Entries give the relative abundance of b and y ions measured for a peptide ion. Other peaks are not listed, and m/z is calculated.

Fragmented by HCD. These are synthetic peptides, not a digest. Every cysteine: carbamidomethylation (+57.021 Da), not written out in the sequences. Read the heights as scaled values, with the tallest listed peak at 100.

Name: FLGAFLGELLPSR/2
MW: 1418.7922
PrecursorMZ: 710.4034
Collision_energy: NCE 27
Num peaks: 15
175.119 4 y1+
261.160 32 b2+
318.181 26 b3+
359.204 54 y3+
389.218 24 b4+
472.288 19 y4+
536.287 21 b5+
585.372 12 y5+
649.371 13 b6+
714.414 13 y6+
771.436 100 y7+
884.520 46 y8+
1031.588 39 y9+
1102.625 6 y10+
1159.647 57 y11+

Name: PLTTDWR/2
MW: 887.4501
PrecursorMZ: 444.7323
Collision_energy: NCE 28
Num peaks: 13
175.119 3 y1+
211.144 31 b2+
312.192 7 b3+
339.664 1 y5++
361.198 71 y2+
396.206 1 y6++
413.239 1 b4+
476.225 4 y3+
528.266 10 b5+
577.273 13 y4+
678.321 100 y5+
714.346 1 b6+
791.405 39 y6+

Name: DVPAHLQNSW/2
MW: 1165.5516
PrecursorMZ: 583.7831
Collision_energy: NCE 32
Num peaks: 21
205.097 100 y1+
215.103 30 b2+
292.129 49 y2+
312.155 1 b3+
317.171 2 b6++
381.201 1 b7++
383.193 1 b4+
406.172 6 y3+
438.222 1 b8++
476.735 15 y8++
481.738 2 b9++
520.251 16 b5+
534.231 4 y4+
633.336 21 b6+
647.315 3 y5+
761.394 19 b7+
784.374 12 y6+
855.411 4 y7+
875.437 15 b8+
952.464 71 y8+
962.469 16 b9+

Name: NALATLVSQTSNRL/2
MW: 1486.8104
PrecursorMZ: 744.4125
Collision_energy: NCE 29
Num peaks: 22
132.102 1 y1+
186.087 46 b2+
288.203 4 y2+
299.171 86 b3+
370.208 23 b4+
402.246 7 y3+
471.256 16 b5+
489.278 14 y4+
509.288 1 y9++
584.340 12 b6+
590.326 22 y5+
651.872 1 y12++
683.409 8 b7+
718.384 19 y6+
805.416 100 y7+
898.499 1 b9+
904.485 85 y8+
999.547 3 b10+
1017.569 38 y9+
1118.616 64 y10+
1189.654 67 y11+
1302.738 12 y12+

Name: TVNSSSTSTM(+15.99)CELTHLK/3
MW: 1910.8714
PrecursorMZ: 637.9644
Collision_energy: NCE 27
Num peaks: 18
147.113 7 y1+
201.123 40 b2+
260.197 2 y2+
315.166 6 b3+
397.256 6 y3+
402.198 2 b4+
498.303 7 y4+
611.388 3 y5+
618.292 3 y10++
668.815 7 y11++
712.331 12 y12++
755.847 29 y13++
799.363 23 y14++
856.385 100 y15++
900.461 19 y7+
1047.496 4 y8+
1148.544 3 y9+
1235.576 3 y10+

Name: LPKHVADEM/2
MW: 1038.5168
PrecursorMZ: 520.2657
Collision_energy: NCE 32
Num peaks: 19
150.058 98 y1+
211.144 13 b2+
279.101 10 y2+
323.705 4 b6++
339.239 9 b3+
381.219 36 b7++
394.128 9 y3+
415.197 5 y7++
445.740 33 b8++
463.724 100 y8++
465.165 4 y4+
476.298 6 b4+
575.366 24 b5+
646.404 22 b6+
701.292 28 y6+
761.430 35 b7+
829.387 33 y7+
890.473 38 b8+
926.440 71 y8+

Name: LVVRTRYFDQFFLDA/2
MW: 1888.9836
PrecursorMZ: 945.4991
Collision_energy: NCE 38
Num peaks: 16
205.082 6 y2+
213.160 15 b2+
318.166 1 y3+
444.774 2 b7++
468.329 4 b4+
518.309 1 b8++
575.822 100 b9++
639.851 11 b10++
713.385 7 b11++
740.361 1 y6+
786.920 12 b12++
843.462 6 b13++
900.975 27 b14++
1035.610 2 b8+
1150.637 4 b9+
1422.669 2 y11+

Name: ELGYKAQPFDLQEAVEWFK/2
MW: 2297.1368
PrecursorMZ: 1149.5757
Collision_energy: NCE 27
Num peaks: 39
147.113 1 y1+
294.181 5 y2+
300.155 4 b3+
463.219 3 b4+
480.261 7 y3+
591.314 3 b5+
609.303 6 y4+
662.351 8 b6+
708.372 2 y5+
754.875 1 y12++
760.375 1 b13++
779.409 4 y6+
790.409 20 b7+
795.894 2 b14++
845.428 1 b15++
887.462 1 b8+
908.451 3 y7+
909.949 2 b16++
918.470 6 y15++
1000.002 2 y16++
1002.989 1 b17++
1028.512 4 y17++
1034.531 1 b9+
1036.510 2 y8+
1076.523 1 b18++
1085.054 2 y18++
1149.594 100 y9+
1262.642 1 b11+
1264.621 2 y10+
1390.700 1 b12+
1411.689 1 y11+
1508.742 31 y12+
1519.743 1 b13+
1590.780 1 b14+
1636.801 4 y13+
1689.848 2 b15+
1707.838 9 y14+
1818.891 3 b16+
1835.933 1 y15+

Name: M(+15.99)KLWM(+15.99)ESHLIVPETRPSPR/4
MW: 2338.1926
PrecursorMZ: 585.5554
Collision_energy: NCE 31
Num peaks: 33
175.119 7 y1+
195.114 1 b3++
272.172 4 y2+
276.138 19 b2+
313.838 1 y8+++
357.206 100 y6++
389.222 17 b3+
456.257 8 y4+
467.937 16 y12+++
470.254 24 y8++
496.948 19 y13+++
519.788 26 y9++
538.239 13 b8++
539.962 4 y14+++
575.301 5 b4+
576.330 91 y10++
588.974 17 y15+++
594.781 15 b9++
632.872 65 y11++
651.000 48 y16+++
651.323 60 b10++
661.006 8 b16+++
688.695 56 y17+++
690.017 8 b17+++
700.857 6 b11++
701.402 17 y12++
731.393 7 y18+++
744.918 6 y13++
749.383 3 b12++
809.439 8 y14++
813.905 5 b13++
882.957 4 y15++
1400.707 2 b11+

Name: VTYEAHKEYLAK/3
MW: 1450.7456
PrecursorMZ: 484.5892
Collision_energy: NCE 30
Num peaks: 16
147.113 22 y1+
201.123 21 b2+
218.150 19 y2+
331.234 4 y3+
444.751 12 y7++
480.269 28 y8++
494.297 8 y4+
544.790 22 y9++
617.809 4 b10++
623.340 8 y5+
626.322 88 y10++
676.846 100 y11++
751.435 18 y6+
888.494 14 y7+
959.531 15 y8+
1088.573 9 y9+

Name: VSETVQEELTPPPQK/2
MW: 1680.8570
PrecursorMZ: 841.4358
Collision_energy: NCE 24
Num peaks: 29
147.113 4 y1+
187.108 2 b2+
275.171 1 y2+
316.150 2 b3+
372.224 6 y3+
417.198 10 b4+
469.277 10 y4+
516.266 8 b5+
566.330 100 y5+
583.806 2 y10++
633.340 1 y11++
644.325 4 b6+
667.377 30 y6+
683.864 1 y12++
748.386 2 y13++
773.368 5 b7+
780.461 8 y7+
791.902 1 y14++
902.410 5 b8+
909.504 14 y8+
1015.494 8 b9+
1038.547 18 y9+
1116.542 15 b10+
1166.605 32 y10+
1213.595 1 b11+
1265.674 8 y11+
1310.647 1 b12+
1366.721 4 y12+
1535.759 1 b14+

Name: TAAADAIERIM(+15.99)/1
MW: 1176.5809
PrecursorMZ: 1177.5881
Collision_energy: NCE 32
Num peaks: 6
435.238 24 y3+
501.230 23 b6+
614.314 12 b7+
748.402 100 y6+
899.458 88 b9+
1012.542 60 b10+

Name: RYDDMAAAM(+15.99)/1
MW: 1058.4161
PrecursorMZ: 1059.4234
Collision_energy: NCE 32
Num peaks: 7
166.053 10 y1+
237.090 11 y2+
320.172 12 b2+
435.199 40 b3+
550.226 100 b4+
823.340 22 b7+
894.377 50 b8+